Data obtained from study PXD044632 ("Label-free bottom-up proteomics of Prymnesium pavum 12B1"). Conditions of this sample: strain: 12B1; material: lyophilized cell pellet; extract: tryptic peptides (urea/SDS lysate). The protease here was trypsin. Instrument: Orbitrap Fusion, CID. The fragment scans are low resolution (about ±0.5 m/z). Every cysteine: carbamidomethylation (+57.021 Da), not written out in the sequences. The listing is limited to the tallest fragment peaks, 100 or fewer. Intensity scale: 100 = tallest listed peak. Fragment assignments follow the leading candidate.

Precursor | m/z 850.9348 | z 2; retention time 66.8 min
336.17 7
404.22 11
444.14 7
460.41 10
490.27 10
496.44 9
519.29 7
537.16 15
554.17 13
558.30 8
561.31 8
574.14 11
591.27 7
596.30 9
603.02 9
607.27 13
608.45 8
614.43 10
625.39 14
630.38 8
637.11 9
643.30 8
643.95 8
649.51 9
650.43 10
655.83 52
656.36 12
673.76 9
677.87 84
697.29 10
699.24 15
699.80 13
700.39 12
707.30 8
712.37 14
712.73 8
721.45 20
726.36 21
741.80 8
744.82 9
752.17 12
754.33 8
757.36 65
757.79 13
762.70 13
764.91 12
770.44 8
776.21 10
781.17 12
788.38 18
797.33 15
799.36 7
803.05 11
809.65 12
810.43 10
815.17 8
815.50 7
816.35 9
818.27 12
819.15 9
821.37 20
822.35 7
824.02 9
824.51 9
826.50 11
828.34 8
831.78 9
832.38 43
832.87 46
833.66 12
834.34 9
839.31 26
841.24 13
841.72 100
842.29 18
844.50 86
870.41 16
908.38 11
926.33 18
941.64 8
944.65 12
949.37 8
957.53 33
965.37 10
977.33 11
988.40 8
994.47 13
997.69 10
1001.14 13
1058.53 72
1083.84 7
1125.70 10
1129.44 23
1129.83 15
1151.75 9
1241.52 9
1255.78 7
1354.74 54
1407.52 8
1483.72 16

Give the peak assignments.
460.41 [y4] | 757.36 [y7] | 844.50 [y8] | 957.53 [y9] | 1058.53 [y10] | 1354.74 [y13] | 677.87 [y13^2] | 721.45 [y14^2] | 764.91 [y15^2] | 815.50 [y16^2] | 444.14 [b5] | 1241.52 [b13] | 1483.72 [b15] | 554.17 [b6-H2O] | 625.39 [b7-H2O] | 726.36 [b8-H2O] | 841.72 [p-H2O^2]

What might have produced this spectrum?
ATSSPQATLSPAELEAK
Confidence in the match: near certain, 99%

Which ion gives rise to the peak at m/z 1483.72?
m/z 1483.72 is assigned as b15, that is, the first 15 residues (ATSSPQATLSPAELE), charge 1+.

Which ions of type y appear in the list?
y4, y7, y8, y9, y10, y13, y14, y15 and y16.